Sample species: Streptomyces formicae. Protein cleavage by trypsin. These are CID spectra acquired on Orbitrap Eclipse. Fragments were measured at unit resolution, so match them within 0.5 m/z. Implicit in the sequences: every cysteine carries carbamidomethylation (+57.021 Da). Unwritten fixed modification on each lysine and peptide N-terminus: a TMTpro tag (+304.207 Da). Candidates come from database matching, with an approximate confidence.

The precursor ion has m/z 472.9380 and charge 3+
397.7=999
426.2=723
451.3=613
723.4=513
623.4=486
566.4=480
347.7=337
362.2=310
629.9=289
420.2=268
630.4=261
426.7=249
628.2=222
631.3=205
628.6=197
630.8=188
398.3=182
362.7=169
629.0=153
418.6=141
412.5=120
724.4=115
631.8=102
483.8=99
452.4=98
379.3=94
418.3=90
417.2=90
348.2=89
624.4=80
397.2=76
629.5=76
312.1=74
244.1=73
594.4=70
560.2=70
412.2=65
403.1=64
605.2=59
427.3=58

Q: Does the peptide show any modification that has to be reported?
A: No, none to report.

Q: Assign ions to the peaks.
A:
347.7: y4 2+
362.2: b4 2+
397.7: b5 2+
412.5: y5 2+
417.2: b6-H2O 2+
426.2: b6 2+
451.3: y1
452.4: y1 M+1
483.8: b7 2+
566.4: y2
594.4: b3
605.2: y3-H2O
623.4: y3
624.4: y3 M+1
723.4: b4
724.4: b4 M+1

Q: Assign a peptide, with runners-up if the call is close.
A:
  AFAEAGDK 99%

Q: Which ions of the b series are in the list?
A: b3, b4, b5, b6 and b7.

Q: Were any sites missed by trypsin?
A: No missed sites.

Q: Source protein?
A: 3-oxoacyl-[acyl-carrier-protein] reductase (KY5_1720c, A0A291Q5D0), residues 21 to 28; the same sequence is also encoded elsewhere (other genes: 1).